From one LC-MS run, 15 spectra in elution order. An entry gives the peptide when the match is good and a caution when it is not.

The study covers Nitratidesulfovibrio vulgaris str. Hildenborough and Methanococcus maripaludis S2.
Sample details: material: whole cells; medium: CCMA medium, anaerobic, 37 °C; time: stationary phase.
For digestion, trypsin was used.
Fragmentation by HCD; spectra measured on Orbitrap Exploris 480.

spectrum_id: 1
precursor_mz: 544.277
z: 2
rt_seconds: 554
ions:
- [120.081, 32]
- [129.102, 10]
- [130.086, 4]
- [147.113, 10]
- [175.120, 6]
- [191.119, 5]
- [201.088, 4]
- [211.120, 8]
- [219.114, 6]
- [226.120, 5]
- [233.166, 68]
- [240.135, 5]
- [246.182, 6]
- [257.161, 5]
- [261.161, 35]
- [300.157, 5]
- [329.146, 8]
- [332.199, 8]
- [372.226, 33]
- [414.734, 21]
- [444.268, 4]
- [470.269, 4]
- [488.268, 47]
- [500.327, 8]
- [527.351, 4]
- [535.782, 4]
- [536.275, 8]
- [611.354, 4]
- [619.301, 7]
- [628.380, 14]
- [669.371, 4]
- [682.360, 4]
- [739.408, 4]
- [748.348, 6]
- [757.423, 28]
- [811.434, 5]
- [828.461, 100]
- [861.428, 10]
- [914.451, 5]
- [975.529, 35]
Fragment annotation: none
Best hit: unidentified
Observed mass: 1086.539 Da
A peptide near this m/z would explain some peaks: IFAEQKPQK, charge 2, m/z 544.81; its peaks: 147.113 -> y1; 261.161 -> b2; 332.199 -> b3; 372.226 -> y3; 628.380 -> y5; 757.423 -> y6; 828.461 -> y7; 975.529 -> y8

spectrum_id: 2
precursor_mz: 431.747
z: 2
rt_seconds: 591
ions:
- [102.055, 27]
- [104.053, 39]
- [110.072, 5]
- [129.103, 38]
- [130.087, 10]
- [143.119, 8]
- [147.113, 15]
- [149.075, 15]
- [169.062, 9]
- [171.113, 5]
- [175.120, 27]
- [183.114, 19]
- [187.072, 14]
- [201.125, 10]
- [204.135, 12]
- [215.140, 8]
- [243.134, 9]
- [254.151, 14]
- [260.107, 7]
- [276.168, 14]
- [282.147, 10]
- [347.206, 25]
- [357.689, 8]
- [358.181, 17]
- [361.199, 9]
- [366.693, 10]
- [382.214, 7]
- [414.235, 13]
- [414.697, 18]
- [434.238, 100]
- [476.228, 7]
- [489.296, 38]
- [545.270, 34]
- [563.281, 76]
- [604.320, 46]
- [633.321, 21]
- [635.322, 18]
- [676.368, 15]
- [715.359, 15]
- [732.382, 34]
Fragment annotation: 175.120 -> y1 +R; 276.168 -> y2 +T; 635.322 -> y5 +DIM; 382.214 -> y6(2+) +K; 104.053 -> immonium M
Best hit: VKDIMTR
Assignment confidence: 70%
Alternatives: none
Observed mass: 861.479 Da

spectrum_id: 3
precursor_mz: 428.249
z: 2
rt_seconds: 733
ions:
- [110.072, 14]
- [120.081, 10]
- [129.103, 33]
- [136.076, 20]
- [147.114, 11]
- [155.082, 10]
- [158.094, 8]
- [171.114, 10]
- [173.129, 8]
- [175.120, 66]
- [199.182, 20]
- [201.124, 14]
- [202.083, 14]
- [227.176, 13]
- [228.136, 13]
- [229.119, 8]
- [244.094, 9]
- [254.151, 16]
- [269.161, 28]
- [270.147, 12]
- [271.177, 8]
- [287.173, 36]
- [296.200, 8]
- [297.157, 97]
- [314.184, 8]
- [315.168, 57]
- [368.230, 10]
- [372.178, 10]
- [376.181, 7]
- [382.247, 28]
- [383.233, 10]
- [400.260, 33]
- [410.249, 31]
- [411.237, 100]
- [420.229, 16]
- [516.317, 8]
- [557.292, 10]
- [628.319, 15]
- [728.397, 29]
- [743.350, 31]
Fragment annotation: none
Best hit: no peptide assigned
Observed mass: 854.483 Da

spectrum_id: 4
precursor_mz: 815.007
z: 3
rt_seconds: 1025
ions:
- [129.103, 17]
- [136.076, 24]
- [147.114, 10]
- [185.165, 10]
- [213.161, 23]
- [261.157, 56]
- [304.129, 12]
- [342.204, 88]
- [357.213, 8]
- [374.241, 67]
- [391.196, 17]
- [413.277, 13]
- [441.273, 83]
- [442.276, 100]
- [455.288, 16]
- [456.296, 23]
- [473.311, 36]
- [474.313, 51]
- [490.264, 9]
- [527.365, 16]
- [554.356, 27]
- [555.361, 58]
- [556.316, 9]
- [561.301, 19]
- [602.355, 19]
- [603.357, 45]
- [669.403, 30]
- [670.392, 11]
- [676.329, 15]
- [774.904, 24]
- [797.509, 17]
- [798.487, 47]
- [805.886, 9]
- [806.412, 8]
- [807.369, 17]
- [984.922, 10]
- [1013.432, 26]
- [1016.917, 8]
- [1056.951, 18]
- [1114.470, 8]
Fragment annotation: none
Best hit: unidentified
Observed mass: 2441.999 Da

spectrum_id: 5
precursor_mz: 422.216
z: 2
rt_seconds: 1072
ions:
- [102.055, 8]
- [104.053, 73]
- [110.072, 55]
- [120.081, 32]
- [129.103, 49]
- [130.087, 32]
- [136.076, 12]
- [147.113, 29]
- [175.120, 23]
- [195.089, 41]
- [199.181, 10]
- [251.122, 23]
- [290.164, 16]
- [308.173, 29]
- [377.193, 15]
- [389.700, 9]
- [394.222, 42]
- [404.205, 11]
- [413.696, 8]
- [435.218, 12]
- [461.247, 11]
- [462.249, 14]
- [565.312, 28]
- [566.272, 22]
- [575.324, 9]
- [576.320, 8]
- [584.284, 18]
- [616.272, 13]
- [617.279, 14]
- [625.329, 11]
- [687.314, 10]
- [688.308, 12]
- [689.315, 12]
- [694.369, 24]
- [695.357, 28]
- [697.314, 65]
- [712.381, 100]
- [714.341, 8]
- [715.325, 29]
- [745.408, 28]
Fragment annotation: none
Best hit: no peptide assigned
Observed mass: 842.417 Da

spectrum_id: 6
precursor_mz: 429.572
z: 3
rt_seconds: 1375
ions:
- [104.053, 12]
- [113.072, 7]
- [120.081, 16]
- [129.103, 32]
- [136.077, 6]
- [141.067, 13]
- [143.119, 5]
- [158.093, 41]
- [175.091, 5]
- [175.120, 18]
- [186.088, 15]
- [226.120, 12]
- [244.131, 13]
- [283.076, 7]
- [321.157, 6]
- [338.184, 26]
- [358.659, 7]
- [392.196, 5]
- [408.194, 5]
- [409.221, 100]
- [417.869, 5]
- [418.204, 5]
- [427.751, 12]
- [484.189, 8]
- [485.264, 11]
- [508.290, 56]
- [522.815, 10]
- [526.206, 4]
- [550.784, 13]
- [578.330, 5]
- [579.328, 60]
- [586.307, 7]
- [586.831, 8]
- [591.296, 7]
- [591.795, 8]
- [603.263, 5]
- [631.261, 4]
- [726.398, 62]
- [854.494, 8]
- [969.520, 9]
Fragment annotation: none
Best hit: unidentified
Observed mass: 1285.694 Da
A peptide near this m/z would explain some peaks: NAMDKFAVAYR, charge 3, m/z 429.22; its peaks: 175.120 -> y1; 186.088 -> b2; 338.184 -> y2; 409.221 -> y3; 508.290 -> y4; 579.328 -> y5; 726.398 -> y6; 854.494 -> y7; 969.520 -> y8

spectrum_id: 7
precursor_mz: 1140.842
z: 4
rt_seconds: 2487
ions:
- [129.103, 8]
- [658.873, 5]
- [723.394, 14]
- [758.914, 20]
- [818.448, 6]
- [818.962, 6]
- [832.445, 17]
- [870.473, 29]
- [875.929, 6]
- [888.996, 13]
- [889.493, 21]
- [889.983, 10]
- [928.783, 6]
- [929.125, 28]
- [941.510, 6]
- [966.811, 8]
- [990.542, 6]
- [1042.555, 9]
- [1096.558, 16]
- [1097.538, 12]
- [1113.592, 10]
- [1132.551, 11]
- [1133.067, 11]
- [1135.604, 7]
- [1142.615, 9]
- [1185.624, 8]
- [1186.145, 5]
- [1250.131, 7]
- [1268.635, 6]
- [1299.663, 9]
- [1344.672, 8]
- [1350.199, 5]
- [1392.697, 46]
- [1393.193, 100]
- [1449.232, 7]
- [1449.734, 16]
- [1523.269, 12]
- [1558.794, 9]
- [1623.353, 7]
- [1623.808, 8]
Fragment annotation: none
Best hit: unidentified
Observed mass: 4559.339 Da

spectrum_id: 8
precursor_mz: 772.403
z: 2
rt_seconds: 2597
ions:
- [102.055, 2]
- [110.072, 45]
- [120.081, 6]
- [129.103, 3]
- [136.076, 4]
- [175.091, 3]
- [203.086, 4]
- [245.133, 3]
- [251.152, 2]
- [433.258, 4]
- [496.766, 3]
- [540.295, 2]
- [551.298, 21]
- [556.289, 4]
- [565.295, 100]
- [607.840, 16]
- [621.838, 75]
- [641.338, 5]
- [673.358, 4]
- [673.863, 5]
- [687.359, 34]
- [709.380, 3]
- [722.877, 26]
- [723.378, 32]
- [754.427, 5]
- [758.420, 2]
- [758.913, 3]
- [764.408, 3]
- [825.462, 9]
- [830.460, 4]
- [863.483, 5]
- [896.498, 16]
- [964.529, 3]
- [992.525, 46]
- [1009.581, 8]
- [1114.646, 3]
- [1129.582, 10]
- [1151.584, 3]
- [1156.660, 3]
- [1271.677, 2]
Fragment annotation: none
Best hit: not identified
Observed mass: 1542.791 Da

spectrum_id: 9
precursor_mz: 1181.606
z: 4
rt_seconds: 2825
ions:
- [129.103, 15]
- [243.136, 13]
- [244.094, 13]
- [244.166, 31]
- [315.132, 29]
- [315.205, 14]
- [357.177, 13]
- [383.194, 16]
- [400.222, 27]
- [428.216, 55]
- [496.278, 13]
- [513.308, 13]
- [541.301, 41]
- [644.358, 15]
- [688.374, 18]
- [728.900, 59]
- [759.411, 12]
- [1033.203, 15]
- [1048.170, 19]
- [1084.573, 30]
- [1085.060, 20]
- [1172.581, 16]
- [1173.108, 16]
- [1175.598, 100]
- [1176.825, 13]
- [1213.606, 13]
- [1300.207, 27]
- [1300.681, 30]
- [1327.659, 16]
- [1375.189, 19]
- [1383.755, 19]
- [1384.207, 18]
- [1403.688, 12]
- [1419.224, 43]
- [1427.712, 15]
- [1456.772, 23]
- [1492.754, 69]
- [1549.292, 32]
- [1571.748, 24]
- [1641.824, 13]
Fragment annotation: none
Best hit: no reliable match
Observed mass: 4722.395 Da

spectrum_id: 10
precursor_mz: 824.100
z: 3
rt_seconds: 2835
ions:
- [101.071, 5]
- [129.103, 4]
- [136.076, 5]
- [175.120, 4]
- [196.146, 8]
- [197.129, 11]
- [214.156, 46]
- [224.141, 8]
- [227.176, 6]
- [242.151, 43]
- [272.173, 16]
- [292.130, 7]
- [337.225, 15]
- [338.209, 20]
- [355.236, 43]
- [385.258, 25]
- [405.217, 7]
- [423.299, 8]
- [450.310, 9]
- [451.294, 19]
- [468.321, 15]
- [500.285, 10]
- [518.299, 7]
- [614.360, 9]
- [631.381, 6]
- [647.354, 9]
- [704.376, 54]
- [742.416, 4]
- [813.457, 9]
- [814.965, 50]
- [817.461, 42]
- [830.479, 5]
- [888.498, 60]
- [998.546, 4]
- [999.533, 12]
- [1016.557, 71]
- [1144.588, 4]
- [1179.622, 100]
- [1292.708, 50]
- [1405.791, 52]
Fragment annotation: none
Best hit: unassigned
Observed mass: 2469.278 Da
A peptide near this m/z would explain some peaks: QILLYQALGFDLPR, charge 2, m/z 823.97; its peaks: 175.120 -> y1; 242.151 -> b2; 272.173 -> y2; 355.236 -> b3; 385.258 -> y3; 468.321 -> b4; 500.285 -> y4; 631.381 -> b5; 647.354 -> y5; 704.376 -> y6; 817.461 -> y7; 830.479 -> b7; 888.498 -> y8; 1016.557 -> y9; 1179.622 -> y10; 1292.708 -> y11; 1405.791 -> y12

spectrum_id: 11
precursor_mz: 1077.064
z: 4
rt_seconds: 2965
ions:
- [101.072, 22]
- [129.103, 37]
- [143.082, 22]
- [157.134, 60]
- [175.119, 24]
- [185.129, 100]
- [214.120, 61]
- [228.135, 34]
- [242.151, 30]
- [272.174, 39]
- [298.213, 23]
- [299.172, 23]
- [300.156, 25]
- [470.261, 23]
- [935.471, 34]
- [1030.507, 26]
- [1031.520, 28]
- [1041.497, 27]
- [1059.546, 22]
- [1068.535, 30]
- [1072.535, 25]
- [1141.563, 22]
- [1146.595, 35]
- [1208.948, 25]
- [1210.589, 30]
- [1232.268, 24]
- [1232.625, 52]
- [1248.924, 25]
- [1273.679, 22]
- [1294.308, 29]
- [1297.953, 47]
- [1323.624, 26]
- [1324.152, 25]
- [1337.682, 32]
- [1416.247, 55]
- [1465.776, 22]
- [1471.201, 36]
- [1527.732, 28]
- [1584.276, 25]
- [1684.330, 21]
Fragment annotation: none
Best hit: unidentified
Observed mass: 4304.227 Da

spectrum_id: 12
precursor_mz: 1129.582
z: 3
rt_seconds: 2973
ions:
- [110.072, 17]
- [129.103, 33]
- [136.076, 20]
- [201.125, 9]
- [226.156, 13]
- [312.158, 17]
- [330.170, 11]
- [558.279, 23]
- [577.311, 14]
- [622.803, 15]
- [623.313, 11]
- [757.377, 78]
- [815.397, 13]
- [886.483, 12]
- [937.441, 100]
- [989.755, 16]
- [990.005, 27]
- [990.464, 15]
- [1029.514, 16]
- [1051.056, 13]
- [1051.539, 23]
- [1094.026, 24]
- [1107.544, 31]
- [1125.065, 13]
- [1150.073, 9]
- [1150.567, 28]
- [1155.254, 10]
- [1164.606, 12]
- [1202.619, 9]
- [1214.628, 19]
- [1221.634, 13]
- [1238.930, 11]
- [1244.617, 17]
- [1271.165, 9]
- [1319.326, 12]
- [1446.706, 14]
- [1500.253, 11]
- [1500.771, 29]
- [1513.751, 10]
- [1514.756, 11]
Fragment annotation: none
Best hit: not identified
Observed mass: 3385.724 Da

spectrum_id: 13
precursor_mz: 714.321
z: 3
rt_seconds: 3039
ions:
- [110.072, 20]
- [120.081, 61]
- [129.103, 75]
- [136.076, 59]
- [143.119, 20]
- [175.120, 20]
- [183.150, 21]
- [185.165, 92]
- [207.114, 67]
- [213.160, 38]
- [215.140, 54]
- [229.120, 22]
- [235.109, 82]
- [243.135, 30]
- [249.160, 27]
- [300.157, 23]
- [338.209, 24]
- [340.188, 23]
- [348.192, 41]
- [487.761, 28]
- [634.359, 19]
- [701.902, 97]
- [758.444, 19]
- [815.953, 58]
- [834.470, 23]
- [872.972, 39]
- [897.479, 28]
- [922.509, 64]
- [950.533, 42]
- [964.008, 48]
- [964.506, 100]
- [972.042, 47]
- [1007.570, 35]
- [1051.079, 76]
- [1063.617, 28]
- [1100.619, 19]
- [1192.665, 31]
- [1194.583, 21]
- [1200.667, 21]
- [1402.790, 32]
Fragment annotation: none
Best hit: unidentified
Observed mass: 2139.941 Da

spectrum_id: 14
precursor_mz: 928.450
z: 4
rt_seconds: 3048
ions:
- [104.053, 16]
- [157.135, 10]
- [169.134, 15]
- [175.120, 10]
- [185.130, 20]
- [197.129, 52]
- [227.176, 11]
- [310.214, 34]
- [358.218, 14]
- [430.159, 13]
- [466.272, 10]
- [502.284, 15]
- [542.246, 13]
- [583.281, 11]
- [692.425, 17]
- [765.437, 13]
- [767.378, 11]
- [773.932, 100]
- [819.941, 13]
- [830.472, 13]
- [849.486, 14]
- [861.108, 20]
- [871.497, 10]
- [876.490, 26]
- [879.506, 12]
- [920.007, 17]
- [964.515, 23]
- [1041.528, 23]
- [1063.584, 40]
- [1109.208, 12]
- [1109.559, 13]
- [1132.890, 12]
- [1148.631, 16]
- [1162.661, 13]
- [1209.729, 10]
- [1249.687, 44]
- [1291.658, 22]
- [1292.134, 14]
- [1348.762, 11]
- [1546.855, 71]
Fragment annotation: none
Best hit: unassigned
Observed mass: 3709.771 Da
A peptide near this m/z would explain some peaks: VPIPTVSVVDFTAILER, charge 2, m/z 928.54; its peaks: 175.120 -> y1; 197.129 -> b2; 310.214 -> b3; 849.486 -> y7; 964.515 -> y8; 1063.584 -> y9; 1249.687 -> y11; 1546.855 -> y14

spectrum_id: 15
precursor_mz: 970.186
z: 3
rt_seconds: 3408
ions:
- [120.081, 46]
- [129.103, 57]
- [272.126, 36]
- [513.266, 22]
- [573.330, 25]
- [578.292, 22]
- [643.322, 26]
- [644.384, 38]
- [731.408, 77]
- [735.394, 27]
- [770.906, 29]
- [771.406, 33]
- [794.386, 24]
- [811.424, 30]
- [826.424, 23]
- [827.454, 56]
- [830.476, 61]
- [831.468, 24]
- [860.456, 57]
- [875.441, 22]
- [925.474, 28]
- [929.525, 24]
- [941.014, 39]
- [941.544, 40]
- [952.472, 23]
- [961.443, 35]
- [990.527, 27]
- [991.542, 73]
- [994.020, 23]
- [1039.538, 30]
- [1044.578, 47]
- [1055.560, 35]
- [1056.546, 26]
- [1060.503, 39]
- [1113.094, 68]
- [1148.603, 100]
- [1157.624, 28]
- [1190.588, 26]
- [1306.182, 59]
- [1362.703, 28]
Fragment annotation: none
Best hit: unknown
Observed mass: 2907.536 Da